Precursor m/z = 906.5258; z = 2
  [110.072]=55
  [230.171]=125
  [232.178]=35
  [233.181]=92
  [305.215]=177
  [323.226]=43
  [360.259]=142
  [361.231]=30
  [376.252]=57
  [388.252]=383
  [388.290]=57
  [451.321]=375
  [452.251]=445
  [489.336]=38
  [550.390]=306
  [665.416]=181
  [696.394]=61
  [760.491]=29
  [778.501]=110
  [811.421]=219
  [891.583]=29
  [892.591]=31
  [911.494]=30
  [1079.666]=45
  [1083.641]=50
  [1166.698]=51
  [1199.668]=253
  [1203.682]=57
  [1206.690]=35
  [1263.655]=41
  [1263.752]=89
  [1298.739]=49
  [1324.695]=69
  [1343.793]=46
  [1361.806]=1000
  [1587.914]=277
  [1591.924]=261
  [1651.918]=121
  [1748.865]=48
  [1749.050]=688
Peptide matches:
1) [TMTpro]-M[Oxidation]PPSSTLLDVK[TMTpro] [99%]
Chemical formula: C68[13C]14H140N14[15N]4O24S
Monoisotopic mass: 1811.0360 Da
Precursor error: +0.6 ppm
Matched intensity: 31%
Neutral mass: 1811.037 Da
Order not shown by the fragments: S5-T6
Annotated peaks: y1 = 451.32, y2 = 550.39, y3 = 665.42, y4 = 778.50, y5 = 891.58, y7 = 1079.67, y8 = 1166.70, y9 = 1263.75, b1 = 452.25, y4-18 = 760.49, b8-64 = 1083.64, intact tag = 305.22, y5 M+1 = 892.59

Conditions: The analysed material came from Python bivittatus. The enzyme used for digestion was trypsin. The peptides were measured on Q Exactive HF-X. The peak lists were processed by MaxQuant, which moves fragments of known charge to their 1+ m/z.